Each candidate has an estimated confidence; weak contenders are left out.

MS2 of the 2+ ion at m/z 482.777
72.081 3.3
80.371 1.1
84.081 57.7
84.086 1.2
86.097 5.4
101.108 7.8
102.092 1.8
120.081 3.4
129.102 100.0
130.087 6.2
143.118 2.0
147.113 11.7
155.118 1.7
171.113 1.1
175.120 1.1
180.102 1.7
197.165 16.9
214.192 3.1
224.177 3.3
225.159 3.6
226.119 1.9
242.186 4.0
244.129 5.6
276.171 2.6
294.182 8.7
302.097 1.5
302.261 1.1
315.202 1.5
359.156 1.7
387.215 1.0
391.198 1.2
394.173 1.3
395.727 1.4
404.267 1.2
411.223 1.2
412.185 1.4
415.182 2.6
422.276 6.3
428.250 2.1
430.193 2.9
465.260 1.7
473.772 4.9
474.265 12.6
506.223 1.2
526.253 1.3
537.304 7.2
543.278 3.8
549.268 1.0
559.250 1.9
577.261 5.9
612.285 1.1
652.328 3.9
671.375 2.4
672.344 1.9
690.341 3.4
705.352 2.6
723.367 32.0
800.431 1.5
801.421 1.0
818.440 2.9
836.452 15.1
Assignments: 84.081 = immonium K-NH3; 86.097 = immonium L/I; 101.108 = a1; 120.081 = immonium F; 129.102 = y1-H2O; 130.087 = y1-NH3; 147.113 = y1; 214.192 = a2; 224.177 = b2-H2O; 225.159 = b2-NH3; 242.186 = b2; 244.129 = internal-DK; 276.171 = y2-H2O; 294.182 = y2; 302.097 = internal-ADD; 359.156 = internal-DDK; 391.198 = internal-DKF; 404.267 = y3-H2O; 411.223 = b4-NH3; 415.182 = internal-IADD; 422.276 = y3; 428.250 = b4; 430.193 = internal-ADDK; 473.772 = precursor-H2O++; 474.265 = precursor-NH3++; 506.223 = internal-DDKF; 526.253 = b5-NH3; 537.304 = y4; 543.278 = b5; 652.328 = y5; 671.375 = b6; 705.352 = y6-H2O; 723.367 = y6; 800.431 = b7-H2O; 801.421 = b7-NH3; 818.440 = b7; 836.452 = y7
Call: KIADDKFK (confident)
Theoretical neutral mass: 963.5389 Da
Share of listed intensity explained: 85%
Bond coverage: 7 of 7
Protein match: Uncharacterized protein (Esi_0011_0154, D8LCQ4)
Position in protein: 351-358
Species: Ectocarpus siliculosus
Observed mass: 963.539 Da

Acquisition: Sample origin: Ectocarpus siliculosus. Sample conditions: strain: Ec32; material: histones from isolated nuclei; extract: acid-extracted histones, SDS-PAGE gel band, protease digest. The enzyme used for digestion was trypsin. Setup: Q Exactive HF-X, HCD.